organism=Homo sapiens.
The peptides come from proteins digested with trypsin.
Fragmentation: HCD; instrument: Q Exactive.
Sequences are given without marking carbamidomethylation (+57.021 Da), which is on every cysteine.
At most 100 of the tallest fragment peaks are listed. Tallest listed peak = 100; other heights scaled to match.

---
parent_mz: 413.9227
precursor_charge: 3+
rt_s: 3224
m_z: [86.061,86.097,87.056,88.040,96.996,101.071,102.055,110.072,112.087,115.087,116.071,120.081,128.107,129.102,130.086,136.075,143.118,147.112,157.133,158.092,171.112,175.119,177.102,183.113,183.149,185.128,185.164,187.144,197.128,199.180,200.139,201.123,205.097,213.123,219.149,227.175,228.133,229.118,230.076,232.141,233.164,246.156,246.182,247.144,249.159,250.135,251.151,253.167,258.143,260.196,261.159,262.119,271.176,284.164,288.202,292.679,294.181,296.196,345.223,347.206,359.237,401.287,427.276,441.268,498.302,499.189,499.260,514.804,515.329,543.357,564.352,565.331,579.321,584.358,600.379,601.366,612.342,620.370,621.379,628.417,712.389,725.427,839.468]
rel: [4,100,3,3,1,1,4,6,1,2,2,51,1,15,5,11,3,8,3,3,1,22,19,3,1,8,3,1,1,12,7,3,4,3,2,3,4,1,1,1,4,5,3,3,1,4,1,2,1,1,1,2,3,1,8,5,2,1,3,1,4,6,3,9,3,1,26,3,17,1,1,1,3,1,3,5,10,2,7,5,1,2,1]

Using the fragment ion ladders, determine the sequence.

For precursor m/z 413.9227 and charge 3+: neutral mass 1238.746 Da.

The y ladder begins at 19.018 (water plus a proton) and is read from the C-terminus:
y1 175.119: +156.101 = R
y2 288.202: +113.083 = L/I
y3 401.287: +113.085 = L/I
y4 515.329: +114.042 = N
y5 628.417: +113.088 = L/I
MH+ exceeds the last y ion by 611.34, corresponding to an unread stretch

Beginning at a proton (1.007), read the b ions from the N-terminus:
b 499.260: +498.253 = an unread stretch
b 612.342: +113.082 = L/I
b 725.427: +113.085 = L/I
b 839.468: +114.041 = N
Going from the last b ion to the whole peptide (MH+ minus water): 382.27 = an unread stretch

Together the steps give <gap 498.253>LLNLLR, with each open stretch written as its mass. L is written for L/I.

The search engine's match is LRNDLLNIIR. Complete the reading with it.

498.253: LRND, 498.255 by calculation
The peptide's calculated mass is 1238.746 Da.

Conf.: 99%
Peak annotations:
  86.097 imm. L/I
  87.056 imm. N
  88.040 imm. D
  112.087 imm. R-17
  158.092 y1-17
  175.119 y1
  199.180 internal LL-28
  200.139 internal LN-28
  201.123 internal DL-28
  227.175 internal LL
  228.133 internal LN
  229.118 internal DL
  230.076 internal ND
  250.135 b4^2
  253.167 b2-17
  271.176 y2-17
  288.202 y2
  401.287 y3
  498.302 y4-17
  499.260 b4
  515.329 y4
  612.342 b5
  628.417 y5
  725.427 b6
  839.468 b7